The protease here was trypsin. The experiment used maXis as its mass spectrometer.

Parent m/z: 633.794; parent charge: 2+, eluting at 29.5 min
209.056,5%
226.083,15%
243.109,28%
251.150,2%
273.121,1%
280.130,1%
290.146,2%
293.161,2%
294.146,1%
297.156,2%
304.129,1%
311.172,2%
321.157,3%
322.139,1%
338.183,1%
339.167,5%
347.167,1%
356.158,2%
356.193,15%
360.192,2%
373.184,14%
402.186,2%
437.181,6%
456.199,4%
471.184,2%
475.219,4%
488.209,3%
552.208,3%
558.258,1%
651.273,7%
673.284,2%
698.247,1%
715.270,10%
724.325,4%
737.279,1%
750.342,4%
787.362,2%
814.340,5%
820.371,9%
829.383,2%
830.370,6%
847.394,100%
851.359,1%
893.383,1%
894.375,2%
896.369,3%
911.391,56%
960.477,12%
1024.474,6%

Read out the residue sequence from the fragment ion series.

Neutral precursor mass: 1265.573 Da, from m/z 633.794 at charge 2+.

y series, reading in from the C-terminus, initial value water plus a proton (19.018):
y2 290.146: +271.128 = possibly D + R
y3 437.181: +147.035 = M(+15.99)
y4 552.208: +115.027 = D
y5 715.270: +163.062 = Y
y6 814.340: +99.070 = V
y7 911.391: +97.051 = P
y8 1024.474: +113.083 = L/I
Remainder from the last y ion to MH+: 242.11 = possibly E + L/I, or N + Q

In the b series, reading runs from the N-terminus and begins at a proton (1.007):
b2 243.109: +242.102 = possibly N + Q
b3 356.193: +113.084 = L/I

From these steps alone: <242.102>LPVYDM[Oxidation]<271.128>. Leu and Ile weigh the same, so both are written L.

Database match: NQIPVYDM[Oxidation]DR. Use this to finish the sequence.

242.102 = NQ (calculated 242.102)
271.128 = DR (calculated 271.128)
Total: 1265.571 Da calculated, 1265.573 Da from the precursor.

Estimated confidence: 99%
Explained peaks:
| m/z | ion |
|---|---|
| 226.083 | b2-NH3 |
| 243.109 | b2 |
| 273.121 | y2-NH3 |
| 290.146 | y2 |
| 338.183 | b3-H2O |
| 339.167 | b3-NH3 |
| 356.193 | b3 |
| 360.192 | int PVY |
| 373.184 | y3-CH4SO |
| 437.181 | y3 |
| 456.199 | y7 2+ |
| 475.219 | int PVYD |
| 488.209 | y4-CH4SO |
| 552.208 | y4 |
| 651.273 | y5-CH4SO |
| 698.247 | y5-NH3 |
| 715.270 | y5 |
| 737.279 | int PVYDM[Oxidation]D |
| 750.342 | y6-CH4SO |
| 814.340 | y6 |
| 847.394 | y7-CH4SO |
| 893.383 | y7-H2O |
| 911.391 | y7 |
| 960.477 | y8-CH4SO |
| 1024.474 | y8 |